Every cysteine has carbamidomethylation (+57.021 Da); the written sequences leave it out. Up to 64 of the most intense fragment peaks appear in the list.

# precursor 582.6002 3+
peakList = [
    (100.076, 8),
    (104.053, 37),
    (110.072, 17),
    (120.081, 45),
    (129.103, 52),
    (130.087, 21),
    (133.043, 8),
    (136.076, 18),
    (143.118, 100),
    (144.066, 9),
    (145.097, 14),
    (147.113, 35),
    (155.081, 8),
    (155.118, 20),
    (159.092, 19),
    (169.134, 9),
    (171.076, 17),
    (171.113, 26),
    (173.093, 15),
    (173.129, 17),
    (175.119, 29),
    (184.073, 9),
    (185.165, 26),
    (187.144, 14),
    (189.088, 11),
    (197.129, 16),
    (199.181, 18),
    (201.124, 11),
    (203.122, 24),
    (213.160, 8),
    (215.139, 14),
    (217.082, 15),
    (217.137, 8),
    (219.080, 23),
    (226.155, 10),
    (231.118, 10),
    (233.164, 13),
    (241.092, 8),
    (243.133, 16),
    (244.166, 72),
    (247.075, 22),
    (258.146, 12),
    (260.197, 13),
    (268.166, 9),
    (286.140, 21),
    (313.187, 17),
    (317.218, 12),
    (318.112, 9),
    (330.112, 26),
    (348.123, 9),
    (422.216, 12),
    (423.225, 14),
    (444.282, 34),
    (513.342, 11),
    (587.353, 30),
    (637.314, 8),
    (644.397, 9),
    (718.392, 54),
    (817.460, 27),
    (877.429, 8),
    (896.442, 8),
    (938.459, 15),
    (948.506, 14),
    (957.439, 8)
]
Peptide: GLDMATCTMKDVFEK
Match confidence: very likely, 90%
Elemental formula: C73H120N18O25S3
Precursor error: -2.7 ppm
Matched intensity: 31%
Bonds covered: 5 of 14
From protein: Rab GDP dissociation inhibitor (NCU05288, Q7S909)
Protein positions: 170-184
Taxon: Neurospora crassa
Observed mass: 1744.779 Da
Residues the ladder does not order: G1-L2, M4-K10, D11-V12, F13-E14
Peak assignments: [(147.113, "y1"), (423.225, "y3"), (637.314, "y5"), (171.113, "b2"), (286.140, "b3"), (129.103, "y1-H2O"), (130.087, "y1-NH3"), (143.118, "a2"), (258.146, "a3"), (318.112, "int. DMA"), (104.053, "imm. M"), (120.081, "imm. F"), (133.043, "imm. C(cam)")]

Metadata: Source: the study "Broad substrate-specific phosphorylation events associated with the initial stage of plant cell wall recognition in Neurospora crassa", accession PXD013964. Species sampled: Neurospora crassa. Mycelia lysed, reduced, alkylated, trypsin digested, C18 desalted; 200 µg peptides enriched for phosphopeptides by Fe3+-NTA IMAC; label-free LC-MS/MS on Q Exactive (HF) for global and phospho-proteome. Proteins were proteolysed with trypsin.